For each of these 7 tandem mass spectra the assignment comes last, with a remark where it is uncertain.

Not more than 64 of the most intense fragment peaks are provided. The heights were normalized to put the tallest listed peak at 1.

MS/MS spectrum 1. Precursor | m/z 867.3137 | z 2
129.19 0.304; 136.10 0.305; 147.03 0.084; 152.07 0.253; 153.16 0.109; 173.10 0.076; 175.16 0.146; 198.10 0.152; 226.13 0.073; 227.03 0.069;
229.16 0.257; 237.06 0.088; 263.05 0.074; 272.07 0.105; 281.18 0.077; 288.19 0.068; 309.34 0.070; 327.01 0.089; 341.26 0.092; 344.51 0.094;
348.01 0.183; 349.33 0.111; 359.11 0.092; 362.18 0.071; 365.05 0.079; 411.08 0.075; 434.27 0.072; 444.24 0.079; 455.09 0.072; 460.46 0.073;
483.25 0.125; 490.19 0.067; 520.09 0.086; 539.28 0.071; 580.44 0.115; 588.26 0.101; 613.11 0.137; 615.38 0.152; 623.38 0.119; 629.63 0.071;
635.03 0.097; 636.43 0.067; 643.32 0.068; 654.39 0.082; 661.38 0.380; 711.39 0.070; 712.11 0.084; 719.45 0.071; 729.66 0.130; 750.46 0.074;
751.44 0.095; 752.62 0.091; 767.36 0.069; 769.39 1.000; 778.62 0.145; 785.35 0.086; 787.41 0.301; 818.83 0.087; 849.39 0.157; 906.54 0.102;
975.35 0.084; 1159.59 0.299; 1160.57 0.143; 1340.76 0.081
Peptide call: KS[Phospho]T[Phospho]PSSTGS[Phospho]PSQSSR (low, 60%) or KS[Phospho]TPSS[Phospho]TGS[Phospho]PSQSSR (very low, 5%) or KS[Phospho]TPSST[Phospho]GS[Phospho]PSQSSR (very low, 5%)
Annotation under the best match:
175.16: y1
198.10: b2-H3PO4
349.33: y3
434.27: y8-H2O(2+)
580.44: b11-H3PO4(2+) or y12-H3PO4(2+)
661.38: y6 or b5
751.44: b7-H3PO4
787.41: y8-H3PO4
849.39: b7
906.54: b8
975.35: b9-H3PO4 or y10-H3PO4
1159.59: y12-H3PO4 or b11-H3PO4
1340.76: y13-H3PO4

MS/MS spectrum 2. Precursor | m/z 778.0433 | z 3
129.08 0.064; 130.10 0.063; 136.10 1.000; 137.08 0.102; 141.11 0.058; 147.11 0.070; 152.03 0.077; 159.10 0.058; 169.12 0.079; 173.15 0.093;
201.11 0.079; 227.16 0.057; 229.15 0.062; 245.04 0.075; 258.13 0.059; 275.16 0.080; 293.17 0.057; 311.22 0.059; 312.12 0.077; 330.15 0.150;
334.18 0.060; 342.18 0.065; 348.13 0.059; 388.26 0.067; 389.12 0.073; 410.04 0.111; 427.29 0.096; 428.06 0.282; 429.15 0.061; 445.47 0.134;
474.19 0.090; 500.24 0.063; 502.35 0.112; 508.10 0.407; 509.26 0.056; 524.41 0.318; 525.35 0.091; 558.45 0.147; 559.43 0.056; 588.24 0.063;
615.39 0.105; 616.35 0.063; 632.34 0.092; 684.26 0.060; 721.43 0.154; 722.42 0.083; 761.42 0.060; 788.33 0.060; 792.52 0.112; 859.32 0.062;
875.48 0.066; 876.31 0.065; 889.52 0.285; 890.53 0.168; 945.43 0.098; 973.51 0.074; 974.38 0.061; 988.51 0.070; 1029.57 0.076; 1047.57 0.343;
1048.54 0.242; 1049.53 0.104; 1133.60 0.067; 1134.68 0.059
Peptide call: SLSQS[Phospho]FENLLDEPAYGLIQK (low, 45%) or SLS[Phospho]QSFENLLDEPAYGLIQK (low, 40%) or S[Phospho]LSQSFENLLDEPAYGLIQK (very low, 10%)
From protein: TBC1 domain family member 15 (Tbc1d15, Q9CXF4) | Protein's organism: Mus musculus
Annotation under the best match:
136.10: imm. Y
147.11: y1
173.15: a2
201.11: b2
258.13: y2-NH3
275.16: y2
388.26: y3
445.47: y8(2+)
558.45: y5
559.43: y5 isotope
632.34: b6-H3PO4
721.43: y6
761.42: b7-H3PO4
792.52: y7
859.32: b7
889.52: y8
890.53: y8 isotope
945.43: a8
973.51: b8
988.51: b9-H3PO4
1029.57: b18(2+)
1133.60: y10
1134.68: y10 isotope

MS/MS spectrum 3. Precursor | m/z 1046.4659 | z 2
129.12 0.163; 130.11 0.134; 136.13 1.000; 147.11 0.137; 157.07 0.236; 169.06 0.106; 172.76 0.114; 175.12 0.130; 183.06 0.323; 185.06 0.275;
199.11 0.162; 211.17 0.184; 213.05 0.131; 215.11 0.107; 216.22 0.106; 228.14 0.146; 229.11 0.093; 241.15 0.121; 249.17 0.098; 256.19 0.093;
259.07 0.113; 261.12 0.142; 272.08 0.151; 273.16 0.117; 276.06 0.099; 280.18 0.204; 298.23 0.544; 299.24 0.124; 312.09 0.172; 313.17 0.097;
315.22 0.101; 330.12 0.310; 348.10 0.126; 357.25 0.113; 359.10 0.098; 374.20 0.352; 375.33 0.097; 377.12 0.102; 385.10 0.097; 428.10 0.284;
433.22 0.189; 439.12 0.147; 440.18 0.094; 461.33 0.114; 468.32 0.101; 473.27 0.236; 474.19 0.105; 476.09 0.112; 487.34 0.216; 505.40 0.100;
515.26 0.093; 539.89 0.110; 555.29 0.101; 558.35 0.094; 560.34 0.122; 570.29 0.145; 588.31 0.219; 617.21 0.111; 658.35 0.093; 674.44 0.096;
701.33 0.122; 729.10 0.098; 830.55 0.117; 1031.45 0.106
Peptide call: SPLYVQSMEEELDVTGS[Phospho]K (medium, 70%) or SPLYVQSMEEELDVT[Phospho]GSK (very low, 25%)
From protein: Ras-associating and dilute domain-containing protein (Radil, Q69Z89) | Protein's organism: Mus musculus
Annotation under the best match:
129.12: y1-H2O
136.13: imm. Y
147.11: y1
157.07: a2
185.06: b2
280.18: b3-H2O
298.23: b3
374.20: y4-H3PO4
375.33: y4-H3PO4 isotope
433.22: a4
461.33: b4
473.27: y5-H3PO4
560.34: b5
588.31: y6-H3PO4
701.33: y7-H3PO4
830.55: y8-H3PO4

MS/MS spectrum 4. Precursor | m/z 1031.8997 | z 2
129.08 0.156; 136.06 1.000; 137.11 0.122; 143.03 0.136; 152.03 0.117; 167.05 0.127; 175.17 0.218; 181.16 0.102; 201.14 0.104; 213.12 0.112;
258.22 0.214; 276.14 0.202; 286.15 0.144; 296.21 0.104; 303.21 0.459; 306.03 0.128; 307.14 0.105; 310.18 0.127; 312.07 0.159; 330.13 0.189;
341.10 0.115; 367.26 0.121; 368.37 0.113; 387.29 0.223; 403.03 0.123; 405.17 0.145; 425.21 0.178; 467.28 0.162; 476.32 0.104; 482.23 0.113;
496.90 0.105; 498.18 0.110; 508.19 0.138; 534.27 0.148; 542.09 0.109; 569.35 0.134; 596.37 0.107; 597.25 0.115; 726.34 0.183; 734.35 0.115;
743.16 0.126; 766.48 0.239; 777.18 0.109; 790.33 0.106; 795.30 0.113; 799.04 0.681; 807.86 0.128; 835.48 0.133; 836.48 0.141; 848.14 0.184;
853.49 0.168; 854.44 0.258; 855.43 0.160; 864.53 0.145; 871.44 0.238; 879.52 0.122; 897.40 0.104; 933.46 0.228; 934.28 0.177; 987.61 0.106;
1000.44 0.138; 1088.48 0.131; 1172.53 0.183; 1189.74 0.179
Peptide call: none found

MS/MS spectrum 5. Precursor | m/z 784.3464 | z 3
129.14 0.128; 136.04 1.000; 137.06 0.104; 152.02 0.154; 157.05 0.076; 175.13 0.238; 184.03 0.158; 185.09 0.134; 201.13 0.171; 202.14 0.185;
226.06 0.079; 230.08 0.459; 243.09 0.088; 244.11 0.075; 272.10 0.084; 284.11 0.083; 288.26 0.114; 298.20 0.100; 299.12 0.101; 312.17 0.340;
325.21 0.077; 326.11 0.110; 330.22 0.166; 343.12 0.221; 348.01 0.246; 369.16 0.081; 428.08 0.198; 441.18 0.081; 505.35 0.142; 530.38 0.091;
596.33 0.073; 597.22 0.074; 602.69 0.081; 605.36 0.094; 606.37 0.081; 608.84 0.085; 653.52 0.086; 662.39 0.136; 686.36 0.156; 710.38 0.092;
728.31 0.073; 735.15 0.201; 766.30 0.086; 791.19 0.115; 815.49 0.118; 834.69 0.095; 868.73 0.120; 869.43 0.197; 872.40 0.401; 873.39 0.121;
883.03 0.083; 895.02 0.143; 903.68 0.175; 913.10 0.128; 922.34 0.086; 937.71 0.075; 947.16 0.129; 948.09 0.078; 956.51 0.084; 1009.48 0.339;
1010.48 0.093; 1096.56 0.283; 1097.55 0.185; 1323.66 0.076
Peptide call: NDLS[Phospho]SSSGSLNLSHGSSSLEHR (very low, 35%) or NDLSSS[Phospho]SGSLNLSHGSSSLEHR (very low, 30%) or NDLSS[Phospho]SSGSLNLSHGSSSLEHR (very low, 20%) or NDLSSSS[Phospho]GSLNLSHGSSSLEHR (very low, 10%)
From protein: Rho guanine nucleotide exchange factor 10 (Arhgef10, Q8C033) | Protein's organism: Mus musculus
Annotation under the best match:
175.13: y1
202.14: a2
230.08: b2
312.17: y2
325.21: b3-H2O
326.11: b3-NH3
343.12: b3
441.18: y3
505.35: y9(2+)
596.33: y11-H2O(2+)
597.22: b5
605.36: y11(2+)
662.39: y12(2+)
728.31: y6
791.19: y15(2+)
815.49: y7
834.69: y16(2+)
872.40: y8
873.39: y8 isotope
1009.48: y9
1010.48: y9 isotope
1096.56: y10
1097.55: y10 isotope
1323.66: y12

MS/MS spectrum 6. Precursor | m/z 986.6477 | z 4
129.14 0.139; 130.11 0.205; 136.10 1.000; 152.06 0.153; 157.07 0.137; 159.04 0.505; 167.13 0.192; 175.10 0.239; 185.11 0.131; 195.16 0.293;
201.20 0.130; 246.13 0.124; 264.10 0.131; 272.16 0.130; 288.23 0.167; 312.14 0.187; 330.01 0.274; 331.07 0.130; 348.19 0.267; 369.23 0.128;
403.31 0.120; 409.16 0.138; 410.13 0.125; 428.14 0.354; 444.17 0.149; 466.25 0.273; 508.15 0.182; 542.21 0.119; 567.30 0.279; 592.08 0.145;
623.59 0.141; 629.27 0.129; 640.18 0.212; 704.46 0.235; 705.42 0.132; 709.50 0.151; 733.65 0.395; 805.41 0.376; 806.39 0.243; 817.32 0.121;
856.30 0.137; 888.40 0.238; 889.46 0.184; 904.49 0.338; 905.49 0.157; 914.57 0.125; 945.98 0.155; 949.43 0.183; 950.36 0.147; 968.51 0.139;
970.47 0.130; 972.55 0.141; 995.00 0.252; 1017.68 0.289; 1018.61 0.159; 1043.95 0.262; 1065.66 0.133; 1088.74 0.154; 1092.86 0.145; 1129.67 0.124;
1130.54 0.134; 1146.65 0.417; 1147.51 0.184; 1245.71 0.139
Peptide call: HGS[Phospho]YDSLAS[Phospho]DHS[Phospho]GQEDEEWLSQVEIVTHTGPHR (very low, 30%) or HGS[Phospho]YDS[Phospho]LASDHS[Phospho]GQEDEEWLSQVEIVTHTGPHR (very low, 15%) or HGS[Phospho]YDS[Phospho]LAS[Phospho]DHSGQEDEEWLSQVEIVTHTGPHR (very low, 15%) or HGS[Phospho]YDSLASDHS[Phospho]GQEDEEWLS[Phospho]QVEIVTHTGPHR (very low, 10%)
Annotation under the best match:
136.10: imm. Y
157.07: y1-H2O or y2(2+)
159.04: imm. W
167.13: a2
175.10: y1
195.16: b2
264.10: b3-H3PO4
312.14: y2
403.31: y7(2+)
409.16: y3
466.25: y4
542.21: b5-H3PO4
567.30: y5
623.59: y11(2+)
629.27: b6-H3PO4
640.18: b5
704.46: y6
705.42: y6 isotope
805.41: y7
806.39: y7 isotope
904.49: y8
905.49: y8 isotope
1017.68: y9
1018.61: y9 isotope
1043.95: b18-H3PO4(2+)
1092.86: b18(2+)
1146.65: y10
1147.51: y10 isotope
1245.71: y11

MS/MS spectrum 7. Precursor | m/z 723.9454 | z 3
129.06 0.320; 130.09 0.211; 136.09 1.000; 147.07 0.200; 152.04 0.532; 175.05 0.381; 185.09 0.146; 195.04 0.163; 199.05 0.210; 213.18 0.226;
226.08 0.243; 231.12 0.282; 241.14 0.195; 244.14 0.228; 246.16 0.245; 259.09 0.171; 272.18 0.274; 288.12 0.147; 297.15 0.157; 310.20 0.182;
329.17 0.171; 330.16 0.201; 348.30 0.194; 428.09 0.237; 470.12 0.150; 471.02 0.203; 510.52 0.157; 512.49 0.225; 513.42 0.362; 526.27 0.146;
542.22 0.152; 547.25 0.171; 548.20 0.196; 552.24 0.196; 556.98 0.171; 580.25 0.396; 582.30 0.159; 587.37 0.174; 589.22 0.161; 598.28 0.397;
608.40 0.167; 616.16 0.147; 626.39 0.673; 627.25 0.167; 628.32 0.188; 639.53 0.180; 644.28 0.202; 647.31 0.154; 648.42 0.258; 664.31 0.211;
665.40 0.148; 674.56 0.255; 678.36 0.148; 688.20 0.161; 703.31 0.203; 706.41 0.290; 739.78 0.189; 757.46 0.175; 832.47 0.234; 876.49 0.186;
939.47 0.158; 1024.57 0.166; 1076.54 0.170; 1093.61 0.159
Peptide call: unknown

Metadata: Species sampled: Mus musculus. Instrument: Orbitrap Fusion Lumos. Fragment masses are of low resolution, good to about 0.5 m/z.